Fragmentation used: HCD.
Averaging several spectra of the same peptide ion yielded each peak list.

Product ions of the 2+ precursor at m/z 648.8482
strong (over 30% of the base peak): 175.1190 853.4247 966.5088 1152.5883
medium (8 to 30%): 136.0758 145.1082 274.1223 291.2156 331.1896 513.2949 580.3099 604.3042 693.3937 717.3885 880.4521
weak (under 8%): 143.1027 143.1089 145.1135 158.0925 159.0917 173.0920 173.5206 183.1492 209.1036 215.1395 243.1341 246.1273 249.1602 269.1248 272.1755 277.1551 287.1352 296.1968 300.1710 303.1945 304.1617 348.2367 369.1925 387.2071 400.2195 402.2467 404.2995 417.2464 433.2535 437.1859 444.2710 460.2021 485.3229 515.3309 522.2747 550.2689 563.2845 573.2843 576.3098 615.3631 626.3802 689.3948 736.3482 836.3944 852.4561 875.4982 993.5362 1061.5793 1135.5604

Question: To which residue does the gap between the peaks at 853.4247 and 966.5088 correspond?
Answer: It works out to 113.0841, which fits leucine or isoleucine (L/I) (residue mass 113.0841).

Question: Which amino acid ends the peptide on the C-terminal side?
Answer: Arginine (R)

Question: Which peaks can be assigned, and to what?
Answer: y1+ +R = 175.1190, y2+ +E = 304.1617, y3+ +L = 417.2464, y4+ +Y = 580.3099, y5+ +L = 693.3937, y6+ +C[Carbamidomethyl] = 853.4247, y7+ +L = 966.5088, b1+ +[iTRAQ4plex]-W = 331.1896, b2+ +L = 444.2710, b3+ +C[Carbamidomethyl] = 604.3042, b4+ +L = 717.3885, b5+ +Y = 880.4521, b6+ +L = 993.5362, y1-NH3+ = 158.0925, y2-NH3+ = 287.1352, y3-NH3+ = 400.2195, y4-NH3+ = 563.2845, y6-NH3+ = 836.3944, a1+ = 303.1945, a3+ = 576.3098, a4+ = 689.3948, a5+ = 852.4561, internal LE-CO = 215.1395, internal LE = 243.1341, internal LC[Carbamidomethyl]-CO = 246.1273, internal LY-CO = 249.1602, internal LC[Carbamidomethyl] = 274.1223, internal LY = 277.1551, internal LC[Carbamidomethyl]L = 387.2071, internal C[Carbamidomethyl]LY = 437.1859, internal LC[Carbamidomethyl]LY = 550.2689, imm(Y) = 136.0758, imm(W) = 159.0917, tag ion = 145.1082

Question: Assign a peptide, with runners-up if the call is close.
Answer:
#1 [iTRAQ4plex]-WLC[Carbamidomethyl]LYLER: high, 99%

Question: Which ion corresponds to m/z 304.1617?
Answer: m/z: 304.1617 | Ion: y2+ | Description: the last 2 residues (ER), charge 1+